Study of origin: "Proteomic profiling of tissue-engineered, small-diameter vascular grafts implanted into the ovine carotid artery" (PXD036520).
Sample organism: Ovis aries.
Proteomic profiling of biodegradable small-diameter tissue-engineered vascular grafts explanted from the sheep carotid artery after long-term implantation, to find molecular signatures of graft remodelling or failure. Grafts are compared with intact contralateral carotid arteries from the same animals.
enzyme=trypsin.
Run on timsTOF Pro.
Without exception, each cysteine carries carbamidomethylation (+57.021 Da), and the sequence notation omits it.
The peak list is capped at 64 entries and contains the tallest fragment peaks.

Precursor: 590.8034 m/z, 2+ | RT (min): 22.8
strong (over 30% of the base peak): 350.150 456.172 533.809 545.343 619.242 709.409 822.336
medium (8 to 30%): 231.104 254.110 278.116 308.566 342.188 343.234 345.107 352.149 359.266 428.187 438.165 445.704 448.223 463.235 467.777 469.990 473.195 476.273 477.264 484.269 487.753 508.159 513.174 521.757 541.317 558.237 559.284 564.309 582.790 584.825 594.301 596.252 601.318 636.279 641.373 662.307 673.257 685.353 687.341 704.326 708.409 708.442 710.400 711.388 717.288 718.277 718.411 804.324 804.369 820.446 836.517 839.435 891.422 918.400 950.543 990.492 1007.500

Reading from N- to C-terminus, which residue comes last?
Lysine, symbol K.

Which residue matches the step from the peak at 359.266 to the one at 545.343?
The distance between the peaks is 186.077, which fits the residue mass of tryptophan (W), 186.079.

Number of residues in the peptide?
9 residues in total.

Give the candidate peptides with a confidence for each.
1. DDNKYWLVK, 98%

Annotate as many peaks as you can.
345.107: b3, 359.266: y3, 456.172: b4-NH3, 463.235: int(YWL), 473.195: b4, 545.343: y4, 619.242: b5-NH3, 708.409: y5, 804.324: b6-H2O, 822.336: b6, 836.517: y6, 918.400: b7-NH3, 950.543: y7